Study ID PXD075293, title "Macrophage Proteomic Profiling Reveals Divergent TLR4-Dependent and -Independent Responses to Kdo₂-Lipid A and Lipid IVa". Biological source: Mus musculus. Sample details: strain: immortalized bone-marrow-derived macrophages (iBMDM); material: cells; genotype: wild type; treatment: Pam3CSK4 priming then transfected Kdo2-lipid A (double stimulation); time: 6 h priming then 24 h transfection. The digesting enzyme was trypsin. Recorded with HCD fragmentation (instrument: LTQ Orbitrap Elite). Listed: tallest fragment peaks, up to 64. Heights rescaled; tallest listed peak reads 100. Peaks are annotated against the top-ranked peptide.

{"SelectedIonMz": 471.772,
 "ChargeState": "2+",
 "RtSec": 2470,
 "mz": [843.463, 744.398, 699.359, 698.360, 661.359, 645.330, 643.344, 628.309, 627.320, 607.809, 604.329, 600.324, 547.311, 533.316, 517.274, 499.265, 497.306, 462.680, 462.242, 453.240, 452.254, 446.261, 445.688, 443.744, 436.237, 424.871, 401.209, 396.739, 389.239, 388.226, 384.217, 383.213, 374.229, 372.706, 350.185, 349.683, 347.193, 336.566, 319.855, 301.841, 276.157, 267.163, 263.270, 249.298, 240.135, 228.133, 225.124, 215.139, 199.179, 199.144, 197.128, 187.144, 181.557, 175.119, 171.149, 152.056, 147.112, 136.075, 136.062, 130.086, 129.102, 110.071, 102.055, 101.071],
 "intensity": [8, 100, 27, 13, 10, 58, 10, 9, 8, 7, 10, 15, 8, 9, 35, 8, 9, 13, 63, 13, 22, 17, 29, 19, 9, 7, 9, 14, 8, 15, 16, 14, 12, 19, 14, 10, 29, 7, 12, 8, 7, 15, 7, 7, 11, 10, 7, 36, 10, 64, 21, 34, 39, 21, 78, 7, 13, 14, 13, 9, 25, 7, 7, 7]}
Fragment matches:
- 175.119: y(1) +R
- 388.226: y(3) +NV
- 517.274: y(4) +E
- 645.330: y(5) +Q
- 744.398: y(6) +V
- 372.706: y(6) 2+
- 843.463: y(7) +V
- 199.144: b(2) +VV
- 499.265: y(4)-H2O
- 627.320: y(5)-H2O
- 628.309: y(5)-NH3
- 171.149: a(2)
- 101.071: imm Q
- 102.055: imm E
Peptide matches:
1) VVVQENVR, probability 99%
Modifications: none
Formula: C40H71N13O13
Calculated mass: 941.5294 Da
Matched intensity: 37%
Cleavages seen: 6 of 7
Taxon: Mus musculus
Neutral mass: 941.529 Da
Order not shown by the fragments: N6-V7